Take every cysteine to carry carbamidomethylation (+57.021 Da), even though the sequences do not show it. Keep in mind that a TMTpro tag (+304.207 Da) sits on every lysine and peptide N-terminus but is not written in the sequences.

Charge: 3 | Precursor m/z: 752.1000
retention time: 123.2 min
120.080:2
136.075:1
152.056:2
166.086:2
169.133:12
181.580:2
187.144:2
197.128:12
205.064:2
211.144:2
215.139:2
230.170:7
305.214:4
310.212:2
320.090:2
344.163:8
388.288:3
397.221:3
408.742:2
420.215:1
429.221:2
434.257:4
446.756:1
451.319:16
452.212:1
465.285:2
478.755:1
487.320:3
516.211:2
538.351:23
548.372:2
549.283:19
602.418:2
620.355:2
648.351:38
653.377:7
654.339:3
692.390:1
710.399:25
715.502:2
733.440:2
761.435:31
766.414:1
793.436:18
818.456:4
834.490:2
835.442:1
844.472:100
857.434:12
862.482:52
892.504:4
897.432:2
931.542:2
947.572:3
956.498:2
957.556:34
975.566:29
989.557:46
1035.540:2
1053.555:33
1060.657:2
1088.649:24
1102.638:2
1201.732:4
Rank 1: EDVLTLLLPVM[+15.9949]GDSK (99%)
PTMs: oxidation on M11
Molecular formula: C88[13C]14H174N18[15N]4O31S
Calculated mass: 2253.2787 Da
Mass error: -0.2 ppm
Intensity explained: 93%
Bonds covered: 14 of 14
Identified fragments: b5-H2O+ = 844.472 | b5+ = 862.482 | y7-CH4SO+ = 989.557 | b3+ = 648.351 | b6-H2O+ = 957.556 | y7+ = 1053.555 | b4+ = 761.435 | b6+ = 975.566 | y4+ = 710.399 | b7+ = 1088.649 | y2+ = 538.351 | b2+ = 549.283 | y5-CH4SO+ = 793.436 | y1+ = 451.319 | internal PV = 197.128 | y5+ = 857.434 | internal PV-CO = 169.133 | internal PVM[+15.9949] = 344.163 | y3+ = 653.377 | intact tag = 305.214 | b8+ = 1201.732 | y6-CH4SO+ = 892.504 | b1+ = 434.257 | a6+ = 947.572 | y5-CH4SO++ = 397.221 | y6+ = 956.498 | y5++ = 429.221 | internal M[+15.9949]GD = 320.090 | internal M[+15.9949]G = 205.064 | y8-CH4SO+ = 1102.638 | a3+ = 620.355 | internal PVM[+15.9949]GD = 516.211 | internal LP = 211.144 | a7+ = 1060.657 | y7-H2O+ = 1035.540 | internal LT-CO = 187.144 | a4+ = 733.440 | internal LPV = 310.212 | internal LT = 215.139 | a5+ = 834.490 | y4-H2O+ = 692.390 | y6-CH4SO++ = 446.756 | y5-H2O++ = 420.215 | y6++ = 478.755

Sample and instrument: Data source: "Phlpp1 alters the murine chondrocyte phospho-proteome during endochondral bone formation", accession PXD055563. Biological source: Mus musculus. Conditions of this sample: material: chondrocytes; extract: phosphopeptide enriched (Fe-NTA); fraction: 03. The enzyme used for digestion was trypsin. These spectra were measured on Orbitrap Fusion Lumos.